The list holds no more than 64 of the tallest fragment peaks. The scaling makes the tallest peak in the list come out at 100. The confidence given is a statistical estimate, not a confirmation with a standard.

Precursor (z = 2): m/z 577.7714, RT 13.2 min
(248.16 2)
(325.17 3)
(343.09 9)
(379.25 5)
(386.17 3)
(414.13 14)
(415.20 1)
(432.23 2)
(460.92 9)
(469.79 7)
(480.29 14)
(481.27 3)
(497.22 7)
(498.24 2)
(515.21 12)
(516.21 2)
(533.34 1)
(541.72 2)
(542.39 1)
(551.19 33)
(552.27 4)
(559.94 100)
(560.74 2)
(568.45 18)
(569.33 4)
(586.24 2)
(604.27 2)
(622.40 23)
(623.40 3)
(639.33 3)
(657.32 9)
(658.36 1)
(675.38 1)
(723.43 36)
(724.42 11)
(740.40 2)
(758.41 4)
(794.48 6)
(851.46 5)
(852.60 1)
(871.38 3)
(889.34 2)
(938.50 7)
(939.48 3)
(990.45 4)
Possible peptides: {"ESSGATAATMTK": "99%"}
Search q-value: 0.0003
Annotation:
723.43 y7
551.19 y5
622.40 y6
414.13 b5-H2O
480.29 y4
515.21 b6-H2O
724.42 y7 isotope
343.09 b4-H2O
657.32 b8-H2O
460.92 y10-H2O^2
469.79 y10^2
938.50 y10
794.48 y8
851.46 y9
379.25 y3
552.27 y5 isotope
990.45 b11-H2O
758.41 b9-H2O
623.40 y6 isotope
481.27 y4 isotope
939.48 y10 isotope
586.24 b7-H2O
889.34 b10-H2O
516.21 b6-H2O isotope
248.16 y2
432.23 b5
415.20 b5-H2O isotope
675.38 b8
852.60 y9 isotope

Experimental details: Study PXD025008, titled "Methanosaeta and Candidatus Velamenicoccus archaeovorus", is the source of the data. Sample details: run type: fraction series; organism: Methanosaeta and Candidatus Velamenicoccus archaeovorus (enrichment culture); material: cells; medium: methanogenic medium with limonene as carbon source; extract: 10 000 S pellet (10kS cells); fraction: gel slice 10. Digestion of the proteins employed trypsin. Instrument used: LTQ Orbitrap Velos. Fragmentation used: CID. Fragment masses are of low resolution, good to about 0.5 m/z.